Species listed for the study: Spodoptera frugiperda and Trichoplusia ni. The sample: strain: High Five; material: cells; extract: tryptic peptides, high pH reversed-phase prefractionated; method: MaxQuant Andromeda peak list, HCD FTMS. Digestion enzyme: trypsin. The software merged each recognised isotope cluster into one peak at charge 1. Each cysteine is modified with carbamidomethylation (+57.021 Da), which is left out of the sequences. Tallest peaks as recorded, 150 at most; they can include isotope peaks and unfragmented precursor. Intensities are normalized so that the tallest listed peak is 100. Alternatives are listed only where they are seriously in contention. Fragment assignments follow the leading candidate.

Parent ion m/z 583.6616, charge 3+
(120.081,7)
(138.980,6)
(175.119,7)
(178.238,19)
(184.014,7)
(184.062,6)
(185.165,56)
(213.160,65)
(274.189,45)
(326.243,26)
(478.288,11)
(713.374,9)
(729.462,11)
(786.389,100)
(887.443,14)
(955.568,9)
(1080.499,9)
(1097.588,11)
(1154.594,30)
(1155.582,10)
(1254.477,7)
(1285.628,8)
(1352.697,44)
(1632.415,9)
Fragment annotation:
  175.119 y1 +R
  274.189 y2 +V
  786.389 y6
  887.443 y7 +T
  1097.588 y9 +PL
  1154.594 y10 +G
  1352.697 y12 +PT
  213.160 b2 +LV
  326.243 b3 +L
  185.165 a2
Rank 1: LVLAPTGPLTPYHDVR (high, 99%)
Elemental formula: C81H129N21O22
Error: +0.5 ppm
Intensity explained: 76%
Bonds covered: 9 of 15
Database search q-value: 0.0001
From protein: Aminopeptidase W07G4.4 (LOC113506144, A0A7E5WVD4)
Protein positions: 71-86
Taxon: Trichoplusia ni
Residues whose order the peaks leave open: L1-V2, P5-T6, P8-L9, P11-D14